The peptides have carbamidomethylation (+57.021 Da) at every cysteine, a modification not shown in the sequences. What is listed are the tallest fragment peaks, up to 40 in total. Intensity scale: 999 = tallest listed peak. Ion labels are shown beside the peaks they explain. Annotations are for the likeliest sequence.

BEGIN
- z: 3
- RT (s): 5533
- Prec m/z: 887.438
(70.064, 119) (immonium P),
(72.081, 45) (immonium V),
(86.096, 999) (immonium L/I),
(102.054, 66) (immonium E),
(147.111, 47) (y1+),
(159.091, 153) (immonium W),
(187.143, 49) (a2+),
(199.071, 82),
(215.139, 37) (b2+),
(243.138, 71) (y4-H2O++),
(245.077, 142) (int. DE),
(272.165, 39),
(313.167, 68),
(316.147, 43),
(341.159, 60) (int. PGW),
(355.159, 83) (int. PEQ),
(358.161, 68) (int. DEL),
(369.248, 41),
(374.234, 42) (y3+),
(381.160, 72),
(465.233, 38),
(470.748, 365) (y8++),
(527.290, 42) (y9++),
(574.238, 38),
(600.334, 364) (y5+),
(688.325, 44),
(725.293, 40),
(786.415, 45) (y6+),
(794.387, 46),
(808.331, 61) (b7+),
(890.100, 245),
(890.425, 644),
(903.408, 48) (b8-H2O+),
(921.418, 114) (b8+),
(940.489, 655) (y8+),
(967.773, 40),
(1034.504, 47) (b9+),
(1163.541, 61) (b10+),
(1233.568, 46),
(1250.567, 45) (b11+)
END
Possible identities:
1) ITDYADELLESLDELPGWPEQVK - very high
Molecular formula: C120H182N26O42
Theoretical neutral mass: 2659.2905 Da
Stretches of unproven order: I1-T2, D3-E7, L12-E14, P16-G17, P19-E20, Q21-V22

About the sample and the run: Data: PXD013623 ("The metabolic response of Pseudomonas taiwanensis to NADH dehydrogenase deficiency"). Organism(s): Pseudomonas taiwanensis. The study tests whether the three respiratory-chain NADH dehydrogenases of the obligate aerobe Pseudomonas taiwanensis are essential, and how knocking out their genes affects physiology and metabolism. Proteomes of wild type and knockout strains were sampled at early, mid and late exponential growth. Sample conditions: strain: VLB120; material: cells. The proteins were cleaved with trypsin. Spectra were acquired on 6550 iFunnel Q-TOF LC/MS.